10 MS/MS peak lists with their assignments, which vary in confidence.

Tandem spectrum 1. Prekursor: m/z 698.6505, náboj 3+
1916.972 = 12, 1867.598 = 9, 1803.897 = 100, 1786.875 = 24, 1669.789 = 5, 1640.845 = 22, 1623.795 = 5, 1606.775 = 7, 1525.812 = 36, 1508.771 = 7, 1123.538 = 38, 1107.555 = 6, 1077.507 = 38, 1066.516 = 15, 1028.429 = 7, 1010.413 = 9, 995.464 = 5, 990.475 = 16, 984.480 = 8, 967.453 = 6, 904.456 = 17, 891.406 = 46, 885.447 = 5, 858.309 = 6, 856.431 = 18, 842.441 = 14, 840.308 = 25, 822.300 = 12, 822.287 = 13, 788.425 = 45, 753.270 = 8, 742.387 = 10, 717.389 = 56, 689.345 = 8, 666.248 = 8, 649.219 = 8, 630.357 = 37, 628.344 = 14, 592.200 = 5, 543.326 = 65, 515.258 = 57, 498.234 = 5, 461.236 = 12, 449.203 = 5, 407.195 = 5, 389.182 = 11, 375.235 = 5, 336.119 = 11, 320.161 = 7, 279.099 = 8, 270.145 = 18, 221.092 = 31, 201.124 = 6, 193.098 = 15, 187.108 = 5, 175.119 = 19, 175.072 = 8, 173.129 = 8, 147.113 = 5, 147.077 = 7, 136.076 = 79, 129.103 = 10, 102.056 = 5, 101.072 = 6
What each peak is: 101.072 -> a1; 136.076 -> imm. Y; 175.119 -> y1; 336.119 -> internal-GYD; 375.235 -> y3; 449.203 -> internal-LGYD; 543.326 -> y5; 630.357 -> y6; 666.248 -> b8-H2O; 717.389 -> y7; 788.425 -> y8; 840.308 -> b10-H2O; 885.447 -> y9-H2O; 1010.413 -> b12-H2O; 1028.429 -> b12; 1066.516 -> y10; 1123.538 -> y11
Putative peptide: QAGDD[Dehydrated]GTGSSLGYDASSPASLR (prob. 0.15); QAGD[Dehydrated]DGTGSSLGYDASSPASLR (prob. 0.15); QAGDDGT[Dehydrated]GSSLGYDASSPASLR (prob. 0.05); something unlisted (prob. 0.65)
Too few site-determining ions to place the modification firmly.
Precursor neutral mass: 2092.930 Da

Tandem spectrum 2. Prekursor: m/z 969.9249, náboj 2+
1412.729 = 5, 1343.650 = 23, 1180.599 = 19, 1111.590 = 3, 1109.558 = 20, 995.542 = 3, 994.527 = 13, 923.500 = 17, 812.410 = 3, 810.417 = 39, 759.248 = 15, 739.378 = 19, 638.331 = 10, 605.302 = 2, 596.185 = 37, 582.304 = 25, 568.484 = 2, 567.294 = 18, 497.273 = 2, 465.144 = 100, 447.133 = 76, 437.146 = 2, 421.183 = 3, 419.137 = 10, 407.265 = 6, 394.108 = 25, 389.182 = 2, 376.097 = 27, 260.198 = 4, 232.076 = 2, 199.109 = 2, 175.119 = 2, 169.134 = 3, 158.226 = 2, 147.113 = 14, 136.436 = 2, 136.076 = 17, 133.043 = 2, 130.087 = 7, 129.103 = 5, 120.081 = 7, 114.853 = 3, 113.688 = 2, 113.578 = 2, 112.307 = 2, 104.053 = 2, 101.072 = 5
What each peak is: 104.053 -> imm. M; 120.081 -> imm. F; 129.103 -> y1-H2O; 130.087 -> y1-NH3; 133.043 -> imm. C(cam); 136.076 -> imm. Y; 147.113 -> y1; 232.076 -> internal-AC[Carbamidomethyl]; 260.198 -> y2; 376.097 -> b3-H2O; 394.108 -> b3; 407.265 -> y3; 437.146 -> a4; 447.133 -> b4-H2O; 465.144 -> b4; 567.294 -> y4; 596.185 -> b5; 638.331 -> y5; 739.378 -> y6; 759.248 -> b6; 810.417 -> y7; 923.500 -> y8; 994.527 -> y9; 1109.558 -> y10; 1180.599 -> y11; 1343.650 -> y12
Putative peptide: C[Pyro-carbamidomethyl]YSAMYADALATAC[Carbamidomethyl]FIK (prob. 0.70); something unlisted (prob. 0.30)
Precursor neutral mass: 1937.835 Da

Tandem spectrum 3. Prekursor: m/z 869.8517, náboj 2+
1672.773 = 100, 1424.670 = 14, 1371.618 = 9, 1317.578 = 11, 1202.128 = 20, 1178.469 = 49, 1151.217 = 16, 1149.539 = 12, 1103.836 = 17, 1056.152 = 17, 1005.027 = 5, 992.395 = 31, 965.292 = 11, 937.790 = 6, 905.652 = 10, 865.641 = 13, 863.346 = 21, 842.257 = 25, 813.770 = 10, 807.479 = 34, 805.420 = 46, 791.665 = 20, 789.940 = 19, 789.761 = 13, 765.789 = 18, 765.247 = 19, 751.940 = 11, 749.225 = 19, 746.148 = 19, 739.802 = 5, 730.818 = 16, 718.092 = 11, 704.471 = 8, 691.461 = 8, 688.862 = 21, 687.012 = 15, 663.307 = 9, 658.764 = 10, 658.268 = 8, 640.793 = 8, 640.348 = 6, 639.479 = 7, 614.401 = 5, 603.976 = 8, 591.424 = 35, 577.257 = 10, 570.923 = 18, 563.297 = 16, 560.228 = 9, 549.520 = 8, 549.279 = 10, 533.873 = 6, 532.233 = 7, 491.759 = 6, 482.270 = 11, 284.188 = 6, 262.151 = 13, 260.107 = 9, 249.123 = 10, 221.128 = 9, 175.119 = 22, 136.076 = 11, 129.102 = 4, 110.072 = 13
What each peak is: 110.072 -> imm. H; 136.076 -> imm. Y; 175.119 -> y1; 260.107 -> b2; 262.151 -> y2; 532.233 -> a4; 560.228 -> b4; 577.257 -> y5; 658.268 -> y11^2; 658.764 -> y11^2 isotope; 739.802 -> y12^2; 863.346 -> y8; 992.395 -> y9; 1178.469 -> y10
Putative peptide: VC[Carbamidomethyl]YHWEGNDEGESR with an M+1 precursor (prob. 0.99)
Matched intensity: 22%
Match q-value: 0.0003
Taxon: Trypanosoma brucei
Precursor neutral mass: 1737.689 Da (M+1 peak)

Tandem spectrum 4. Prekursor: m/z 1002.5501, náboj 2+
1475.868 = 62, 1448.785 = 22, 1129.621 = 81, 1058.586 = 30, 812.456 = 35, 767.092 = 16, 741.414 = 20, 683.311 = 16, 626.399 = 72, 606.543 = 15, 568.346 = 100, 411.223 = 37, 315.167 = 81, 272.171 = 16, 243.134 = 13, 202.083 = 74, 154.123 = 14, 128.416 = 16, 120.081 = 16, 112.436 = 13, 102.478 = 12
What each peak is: 120.081 -> imm. F; 202.083 -> b2; 272.171 -> y2; 315.167 -> b3; 411.223 -> b4-NH3; 626.399 -> y6; 741.414 -> y7; 812.456 -> y8; 1058.586 -> y10; 1129.621 -> y11; 1448.785 -> y14
Putative peptide: SNLLGAGYVAFVAN[Deamidated]GAILPR (prob. 0.90)
Matched intensity: 64%
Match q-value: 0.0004
Taxon: Trypanosoma brucei
Precursor neutral mass: 2003.086 Da

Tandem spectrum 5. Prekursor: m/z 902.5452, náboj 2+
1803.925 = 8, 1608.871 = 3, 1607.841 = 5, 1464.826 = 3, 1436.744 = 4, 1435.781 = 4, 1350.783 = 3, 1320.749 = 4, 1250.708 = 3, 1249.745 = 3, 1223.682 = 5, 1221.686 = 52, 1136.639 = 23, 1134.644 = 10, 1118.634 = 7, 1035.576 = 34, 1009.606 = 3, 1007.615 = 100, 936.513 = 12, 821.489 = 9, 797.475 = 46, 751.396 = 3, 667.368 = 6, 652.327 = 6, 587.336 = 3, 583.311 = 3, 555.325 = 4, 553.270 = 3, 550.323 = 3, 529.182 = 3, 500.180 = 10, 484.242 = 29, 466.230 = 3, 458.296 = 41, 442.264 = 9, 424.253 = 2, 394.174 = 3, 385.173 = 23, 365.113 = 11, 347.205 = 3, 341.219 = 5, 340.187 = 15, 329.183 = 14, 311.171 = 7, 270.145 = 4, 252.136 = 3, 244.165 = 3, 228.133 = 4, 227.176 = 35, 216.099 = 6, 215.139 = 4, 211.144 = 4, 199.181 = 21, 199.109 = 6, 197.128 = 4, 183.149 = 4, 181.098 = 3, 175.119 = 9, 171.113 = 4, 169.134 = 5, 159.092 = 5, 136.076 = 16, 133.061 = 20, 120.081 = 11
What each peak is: 199.181 -> a2; 227.176 -> b2; 311.171 -> internal-INT-H2O; 329.183 -> internal-INT; 340.187 -> internal-LEP; 341.219 -> internal-LIN; 442.264 -> internal-LINT; 458.296 -> y4; 550.323 -> internal-PLPLE; 587.336 -> y5; 797.475 -> b7; 1007.615 -> b9; 1118.634 -> y10-H2O; 1136.639 -> y10; 1249.745 -> y11; 1350.783 -> y12; 1464.826 -> y13
Putative peptide: LLINTLEPLPLEPTVK[Methyl] (prob. 0.50); something unlisted (prob. 0.50)
Precursor neutral mass: 1803.076 Da

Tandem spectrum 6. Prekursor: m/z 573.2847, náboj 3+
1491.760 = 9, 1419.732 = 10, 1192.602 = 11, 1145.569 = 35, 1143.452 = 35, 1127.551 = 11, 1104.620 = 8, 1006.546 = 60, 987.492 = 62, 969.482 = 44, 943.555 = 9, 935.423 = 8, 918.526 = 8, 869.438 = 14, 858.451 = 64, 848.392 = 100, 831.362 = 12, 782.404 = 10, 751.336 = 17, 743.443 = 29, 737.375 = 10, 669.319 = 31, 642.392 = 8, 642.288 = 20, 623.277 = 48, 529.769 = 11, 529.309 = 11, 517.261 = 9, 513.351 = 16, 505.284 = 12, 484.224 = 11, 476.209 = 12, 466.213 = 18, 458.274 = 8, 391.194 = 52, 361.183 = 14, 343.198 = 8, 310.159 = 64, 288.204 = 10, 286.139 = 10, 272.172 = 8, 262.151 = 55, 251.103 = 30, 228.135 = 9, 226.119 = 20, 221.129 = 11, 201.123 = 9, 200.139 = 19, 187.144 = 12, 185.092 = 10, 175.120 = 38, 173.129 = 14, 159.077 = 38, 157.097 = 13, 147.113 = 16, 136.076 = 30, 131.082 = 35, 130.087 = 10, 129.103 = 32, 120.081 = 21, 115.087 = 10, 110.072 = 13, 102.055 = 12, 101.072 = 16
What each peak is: 101.072 -> imm. Q; 120.081 -> imm. F; 175.120 -> y1; 343.198 -> b3; 361.183 -> y3; 476.209 -> y4; 623.277 -> y5; 669.319 -> b6; 751.336 -> y6; 782.404 -> b7; 831.362 -> y7-NH3; 848.392 -> y7; 869.438 -> b8; 935.423 -> y8
Putative peptide: KVDPNDLSPQFDADR with an M+1 precursor (prob. 0.90)
Matched intensity: 25%
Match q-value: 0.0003
Taxon: Trypanosoma brucei
Precursor neutral mass: 1716.832 Da (M+1 peak)

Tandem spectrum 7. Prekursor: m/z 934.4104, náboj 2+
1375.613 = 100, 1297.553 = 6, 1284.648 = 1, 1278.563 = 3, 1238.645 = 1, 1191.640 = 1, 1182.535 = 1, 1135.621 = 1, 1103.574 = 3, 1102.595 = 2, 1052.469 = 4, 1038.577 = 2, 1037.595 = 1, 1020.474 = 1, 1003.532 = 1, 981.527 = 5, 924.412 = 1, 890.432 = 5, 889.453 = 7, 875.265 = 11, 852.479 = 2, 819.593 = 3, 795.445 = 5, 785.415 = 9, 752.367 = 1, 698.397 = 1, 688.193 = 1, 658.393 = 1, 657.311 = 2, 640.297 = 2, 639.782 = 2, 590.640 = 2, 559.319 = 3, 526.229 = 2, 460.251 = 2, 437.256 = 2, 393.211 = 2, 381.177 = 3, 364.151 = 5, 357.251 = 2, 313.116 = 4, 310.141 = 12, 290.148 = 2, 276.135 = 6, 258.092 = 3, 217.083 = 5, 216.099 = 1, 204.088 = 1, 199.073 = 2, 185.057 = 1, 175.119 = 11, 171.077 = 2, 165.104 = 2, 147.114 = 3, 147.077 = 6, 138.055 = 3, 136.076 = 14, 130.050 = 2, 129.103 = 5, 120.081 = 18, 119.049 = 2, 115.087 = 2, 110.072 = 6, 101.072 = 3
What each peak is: 101.072 -> imm. Q; 120.081 -> imm. F; 136.076 -> imm. Y; 175.119 -> y1; 199.073 -> b2-H2O; 217.083 -> b2; 276.135 -> internal-FQ; 290.148 -> y2; 364.151 -> b3; 460.251 -> y4; 639.782 -> y11^2; 752.367 -> y6; 924.412 -> y8; 1052.469 -> y9; 1278.563 -> y11; 1375.613 -> y12
Putative peptide: TDFQPPEQGDYEGIDR with an M+1 precursor (prob. 0.99)
Matched intensity: 55%
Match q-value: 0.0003
Taxon: Trypanosoma brucei
Precursor neutral mass: 1866.806 Da (M+1 peak)

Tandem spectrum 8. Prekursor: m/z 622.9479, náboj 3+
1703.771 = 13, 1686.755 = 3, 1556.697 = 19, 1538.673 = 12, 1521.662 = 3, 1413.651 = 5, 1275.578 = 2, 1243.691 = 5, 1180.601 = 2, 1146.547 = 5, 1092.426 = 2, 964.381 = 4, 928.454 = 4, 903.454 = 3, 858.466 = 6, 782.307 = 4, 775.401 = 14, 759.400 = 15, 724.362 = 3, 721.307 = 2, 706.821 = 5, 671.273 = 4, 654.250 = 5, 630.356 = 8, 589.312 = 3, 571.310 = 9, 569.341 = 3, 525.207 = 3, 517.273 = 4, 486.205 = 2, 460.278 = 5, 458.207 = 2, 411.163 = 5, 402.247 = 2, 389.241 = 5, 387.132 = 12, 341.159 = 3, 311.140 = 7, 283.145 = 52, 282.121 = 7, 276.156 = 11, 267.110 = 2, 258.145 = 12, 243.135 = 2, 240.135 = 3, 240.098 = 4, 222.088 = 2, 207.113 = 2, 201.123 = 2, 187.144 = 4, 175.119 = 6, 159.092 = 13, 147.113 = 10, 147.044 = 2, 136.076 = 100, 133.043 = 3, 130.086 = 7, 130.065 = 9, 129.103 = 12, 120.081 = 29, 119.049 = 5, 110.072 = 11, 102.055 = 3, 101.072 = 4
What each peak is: 101.072 -> imm. Q; 102.055 -> imm. E; 110.072 -> imm. H; 120.081 -> imm. F; 129.103 -> y1-H2O; 130.086 -> y1-NH3; 136.076 -> imm. Y; 147.113 -> y1; 159.092 -> imm. W; 243.135 -> internal-IE; 258.145 -> y2-H2O; 267.110 -> internal-HE; 276.156 -> y2; 282.121 -> internal-SGH; 283.145 -> a2; 311.140 -> b2; 389.241 -> y3; 411.163 -> internal-SGHE; 460.278 -> y4; 571.310 -> y5-H2O; 589.312 -> y5; 706.821 -> y11^2; 775.401 -> y6; 903.454 -> y7; 964.381 -> b8; 1092.426 -> b9; 1146.547 -> y9; 1275.578 -> y10; 1538.673 -> y13-H2O; 1556.697 -> y13; 1686.755 -> y14-NH3; 1703.771 -> y14
Putative peptide: YFSGHENEQWT[Formyl]AIEK (prob. 0.90)
Matched intensity: 74%
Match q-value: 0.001
Taxon: Trypanosoma brucei
Precursor neutral mass: 1865.822 Da

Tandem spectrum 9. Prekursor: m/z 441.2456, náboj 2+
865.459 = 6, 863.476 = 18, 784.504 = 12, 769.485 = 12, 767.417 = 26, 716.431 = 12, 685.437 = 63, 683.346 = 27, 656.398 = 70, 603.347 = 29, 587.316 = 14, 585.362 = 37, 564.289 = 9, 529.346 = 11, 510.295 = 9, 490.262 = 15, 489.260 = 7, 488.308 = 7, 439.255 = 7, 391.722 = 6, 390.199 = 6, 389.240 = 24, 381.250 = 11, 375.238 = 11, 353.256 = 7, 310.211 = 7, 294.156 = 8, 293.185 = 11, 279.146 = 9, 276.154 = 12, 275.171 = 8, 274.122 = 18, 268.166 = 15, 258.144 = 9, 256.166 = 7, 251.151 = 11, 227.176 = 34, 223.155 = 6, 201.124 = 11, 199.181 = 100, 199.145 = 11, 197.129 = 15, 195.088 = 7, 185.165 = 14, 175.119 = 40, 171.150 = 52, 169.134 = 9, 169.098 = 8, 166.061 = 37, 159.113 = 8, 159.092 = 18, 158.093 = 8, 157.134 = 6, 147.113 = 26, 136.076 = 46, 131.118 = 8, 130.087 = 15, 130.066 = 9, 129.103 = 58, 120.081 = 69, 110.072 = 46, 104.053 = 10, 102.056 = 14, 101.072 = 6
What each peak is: 110.072 -> imm. H; 129.103 -> y1-H2O; 130.087 -> y1-NH3; 147.113 -> y1; 171.150 -> a2; 199.145 -> b2; 256.166 -> b3; 258.144 -> y3-NH3; 275.171 -> y3; 390.199 -> y4; 683.346 -> y7
Putative peptide: VVGHVDAGK (prob. 0.80); something unlisted (prob. 0.20)
Precursor neutral mass: 880.477 Da

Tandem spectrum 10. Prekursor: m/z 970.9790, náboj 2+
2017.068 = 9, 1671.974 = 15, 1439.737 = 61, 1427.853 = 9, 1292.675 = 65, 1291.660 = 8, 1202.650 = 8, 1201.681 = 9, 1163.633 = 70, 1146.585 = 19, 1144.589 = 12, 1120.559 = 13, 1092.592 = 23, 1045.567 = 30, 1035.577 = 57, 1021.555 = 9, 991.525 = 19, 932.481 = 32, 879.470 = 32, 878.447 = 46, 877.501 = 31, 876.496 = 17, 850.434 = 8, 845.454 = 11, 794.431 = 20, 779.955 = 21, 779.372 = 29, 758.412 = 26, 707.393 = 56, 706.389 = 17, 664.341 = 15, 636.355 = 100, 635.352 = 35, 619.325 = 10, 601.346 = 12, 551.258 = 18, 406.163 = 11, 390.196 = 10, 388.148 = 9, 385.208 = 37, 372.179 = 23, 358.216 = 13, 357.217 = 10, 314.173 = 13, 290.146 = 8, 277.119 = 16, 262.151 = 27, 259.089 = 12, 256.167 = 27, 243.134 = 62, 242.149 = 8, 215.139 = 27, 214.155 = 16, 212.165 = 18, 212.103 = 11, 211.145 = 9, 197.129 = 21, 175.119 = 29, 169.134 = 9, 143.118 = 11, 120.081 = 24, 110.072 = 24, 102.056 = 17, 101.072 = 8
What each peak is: 102.056 -> imm. E; 120.081 -> imm. F; 215.139 -> a2; 243.134 -> b2; 372.179 -> b3; 388.148 -> internal-EEF-H2O; 406.163 -> internal-EEF; 794.431 -> y6; 1021.555 -> y8; 1092.592 -> y9; 1163.633 -> y10; 1292.675 -> y11
Putative peptide: LEEFEEAANIYEELLK with an M+1 precursor (prob. 0.90)
Matched intensity: 24%
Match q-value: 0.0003
Taxon: Trypanosoma brucei
Precursor neutral mass: 1939.943 Da (M+1 peak)

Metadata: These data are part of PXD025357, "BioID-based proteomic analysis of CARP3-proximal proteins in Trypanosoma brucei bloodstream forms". The sample derives from Trypanosoma brucei. Protease used: trypsin. Measured on Q Exactive. Multiply charged fragments may be listed at their singly charged m/z, since the data were charge-deconvoluted.